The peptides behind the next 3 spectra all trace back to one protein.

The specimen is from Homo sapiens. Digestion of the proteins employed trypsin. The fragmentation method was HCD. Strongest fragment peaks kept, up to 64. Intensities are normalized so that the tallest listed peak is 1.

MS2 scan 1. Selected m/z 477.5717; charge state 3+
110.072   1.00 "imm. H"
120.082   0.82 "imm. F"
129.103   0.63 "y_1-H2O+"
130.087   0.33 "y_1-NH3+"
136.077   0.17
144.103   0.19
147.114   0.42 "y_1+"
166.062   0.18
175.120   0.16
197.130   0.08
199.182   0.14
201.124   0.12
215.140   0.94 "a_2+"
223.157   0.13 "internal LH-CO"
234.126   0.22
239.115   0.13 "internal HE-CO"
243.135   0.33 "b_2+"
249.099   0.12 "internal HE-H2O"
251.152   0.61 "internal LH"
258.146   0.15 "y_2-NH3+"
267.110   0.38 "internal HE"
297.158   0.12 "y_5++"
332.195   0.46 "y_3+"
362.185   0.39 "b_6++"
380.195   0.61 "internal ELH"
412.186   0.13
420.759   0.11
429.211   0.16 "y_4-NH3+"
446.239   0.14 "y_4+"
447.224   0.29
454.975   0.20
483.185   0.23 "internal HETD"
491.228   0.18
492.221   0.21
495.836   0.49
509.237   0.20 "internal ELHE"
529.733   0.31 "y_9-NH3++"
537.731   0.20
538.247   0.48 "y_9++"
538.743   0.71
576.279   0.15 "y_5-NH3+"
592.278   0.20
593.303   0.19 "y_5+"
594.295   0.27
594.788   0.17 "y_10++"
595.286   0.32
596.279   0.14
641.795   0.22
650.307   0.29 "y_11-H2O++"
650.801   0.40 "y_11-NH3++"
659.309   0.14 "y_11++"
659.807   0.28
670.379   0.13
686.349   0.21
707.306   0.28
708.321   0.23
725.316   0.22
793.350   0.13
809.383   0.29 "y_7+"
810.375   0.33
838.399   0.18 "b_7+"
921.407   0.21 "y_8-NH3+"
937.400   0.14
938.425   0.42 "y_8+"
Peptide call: IELHETDFNGQK
Assignment confidence: 99%

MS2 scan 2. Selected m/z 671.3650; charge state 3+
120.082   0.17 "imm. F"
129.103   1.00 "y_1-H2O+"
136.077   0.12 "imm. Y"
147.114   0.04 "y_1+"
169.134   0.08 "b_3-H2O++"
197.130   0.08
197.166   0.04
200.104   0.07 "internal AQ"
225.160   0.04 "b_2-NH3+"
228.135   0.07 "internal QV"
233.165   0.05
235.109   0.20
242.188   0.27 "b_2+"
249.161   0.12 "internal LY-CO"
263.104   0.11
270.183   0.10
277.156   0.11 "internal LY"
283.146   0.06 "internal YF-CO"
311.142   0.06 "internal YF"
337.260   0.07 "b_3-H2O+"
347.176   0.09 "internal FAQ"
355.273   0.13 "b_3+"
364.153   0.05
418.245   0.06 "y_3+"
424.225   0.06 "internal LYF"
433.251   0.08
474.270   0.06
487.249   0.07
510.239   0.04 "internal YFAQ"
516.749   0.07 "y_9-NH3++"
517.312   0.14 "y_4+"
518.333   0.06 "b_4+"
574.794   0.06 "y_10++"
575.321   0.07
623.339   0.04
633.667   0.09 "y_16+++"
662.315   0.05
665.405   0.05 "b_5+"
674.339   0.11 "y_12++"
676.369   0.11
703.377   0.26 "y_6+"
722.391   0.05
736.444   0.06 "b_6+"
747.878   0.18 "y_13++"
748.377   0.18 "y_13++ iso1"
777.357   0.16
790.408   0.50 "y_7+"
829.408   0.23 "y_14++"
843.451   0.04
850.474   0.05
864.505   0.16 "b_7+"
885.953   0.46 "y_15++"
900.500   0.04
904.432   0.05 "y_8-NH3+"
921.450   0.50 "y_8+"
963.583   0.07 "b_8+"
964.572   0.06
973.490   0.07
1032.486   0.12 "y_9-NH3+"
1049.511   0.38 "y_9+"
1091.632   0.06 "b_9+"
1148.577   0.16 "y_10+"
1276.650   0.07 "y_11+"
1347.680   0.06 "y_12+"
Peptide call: LKLYFAQVQMSGEVRDK
Assignment confidence: 99%

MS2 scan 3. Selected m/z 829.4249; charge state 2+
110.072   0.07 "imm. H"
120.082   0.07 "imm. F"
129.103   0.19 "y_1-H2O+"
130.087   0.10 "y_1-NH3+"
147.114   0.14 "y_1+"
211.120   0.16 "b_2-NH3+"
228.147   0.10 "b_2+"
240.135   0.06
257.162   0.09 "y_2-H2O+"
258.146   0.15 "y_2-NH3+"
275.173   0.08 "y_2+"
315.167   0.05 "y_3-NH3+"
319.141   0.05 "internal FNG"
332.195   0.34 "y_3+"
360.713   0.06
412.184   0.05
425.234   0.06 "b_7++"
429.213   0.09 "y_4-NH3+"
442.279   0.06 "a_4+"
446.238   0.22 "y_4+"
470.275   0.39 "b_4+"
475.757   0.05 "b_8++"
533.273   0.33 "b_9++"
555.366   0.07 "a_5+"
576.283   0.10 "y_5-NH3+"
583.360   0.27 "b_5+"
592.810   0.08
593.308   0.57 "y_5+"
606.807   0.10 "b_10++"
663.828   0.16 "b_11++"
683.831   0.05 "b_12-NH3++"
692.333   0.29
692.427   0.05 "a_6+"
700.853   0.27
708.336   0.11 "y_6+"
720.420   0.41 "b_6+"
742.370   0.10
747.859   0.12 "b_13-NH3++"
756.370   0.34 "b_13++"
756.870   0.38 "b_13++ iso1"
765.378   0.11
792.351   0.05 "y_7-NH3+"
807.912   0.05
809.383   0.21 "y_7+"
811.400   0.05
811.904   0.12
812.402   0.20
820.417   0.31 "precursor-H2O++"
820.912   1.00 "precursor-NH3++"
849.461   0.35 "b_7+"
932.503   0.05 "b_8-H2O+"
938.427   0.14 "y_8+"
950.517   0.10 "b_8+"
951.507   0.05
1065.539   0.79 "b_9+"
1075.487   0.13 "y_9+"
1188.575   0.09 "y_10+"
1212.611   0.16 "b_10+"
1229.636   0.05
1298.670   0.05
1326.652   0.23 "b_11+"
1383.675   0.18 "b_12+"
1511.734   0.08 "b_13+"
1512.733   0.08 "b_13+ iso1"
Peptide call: ARIELHETDFNGQK
Assignment confidence: 99%

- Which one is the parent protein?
  Calcipressin-3 (RCAN3, Q9UKA8).

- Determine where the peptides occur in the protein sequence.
  ARIELHETDFNGQK (103-116), IELHETDFNGQK (105-116), LKLYFAQVQMSGEVRDK (117-133).

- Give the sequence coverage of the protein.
  The protein has 241 residues and they cover 31 of them (13%).